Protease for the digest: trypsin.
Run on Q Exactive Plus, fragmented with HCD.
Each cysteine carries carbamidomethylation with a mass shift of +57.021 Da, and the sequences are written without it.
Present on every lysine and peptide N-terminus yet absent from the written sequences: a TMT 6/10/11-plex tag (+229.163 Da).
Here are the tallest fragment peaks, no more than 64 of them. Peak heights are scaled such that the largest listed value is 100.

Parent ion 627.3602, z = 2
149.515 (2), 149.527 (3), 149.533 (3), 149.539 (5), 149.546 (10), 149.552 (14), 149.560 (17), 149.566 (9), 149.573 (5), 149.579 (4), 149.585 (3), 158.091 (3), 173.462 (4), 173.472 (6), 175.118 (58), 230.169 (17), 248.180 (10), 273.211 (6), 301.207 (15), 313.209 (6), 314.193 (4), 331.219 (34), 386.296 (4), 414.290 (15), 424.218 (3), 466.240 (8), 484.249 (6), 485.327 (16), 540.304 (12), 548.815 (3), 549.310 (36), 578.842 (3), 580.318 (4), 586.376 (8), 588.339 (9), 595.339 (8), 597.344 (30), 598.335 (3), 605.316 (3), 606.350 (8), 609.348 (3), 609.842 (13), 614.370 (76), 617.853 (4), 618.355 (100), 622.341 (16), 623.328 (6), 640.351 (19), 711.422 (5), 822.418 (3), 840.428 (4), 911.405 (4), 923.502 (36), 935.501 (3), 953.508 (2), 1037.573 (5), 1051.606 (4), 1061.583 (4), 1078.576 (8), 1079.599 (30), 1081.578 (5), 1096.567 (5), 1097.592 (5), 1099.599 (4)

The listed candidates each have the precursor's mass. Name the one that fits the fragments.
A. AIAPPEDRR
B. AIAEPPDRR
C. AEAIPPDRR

B

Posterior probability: 99%
Peak annotations:
- y1-NH3, 158.091
- y1, 175.118
- tag ion, 230.169
- a1, 273.211
- b1, 301.207
- y2-H2O, 313.209
- y2-NH3, 314.193
- y2, 331.219
- a2, 386.296
- b2, 414.290
- internal-PPDR, 466.240
- b3, 485.327
- b8++, 540.304
- a4, 586.376
- b4, 614.370
- parent-H2O++, 618.355
- y5-H2O, 622.341
- y5-NH3, 623.328
- y5, 640.351
- b5, 711.422
- y7-H2O, 822.418
- y7, 840.428
- b7, 923.502
- y8-H2O, 935.501
- y8, 953.508
- a8, 1051.606
- b8-H2O, 1061.583
- b8, 1079.599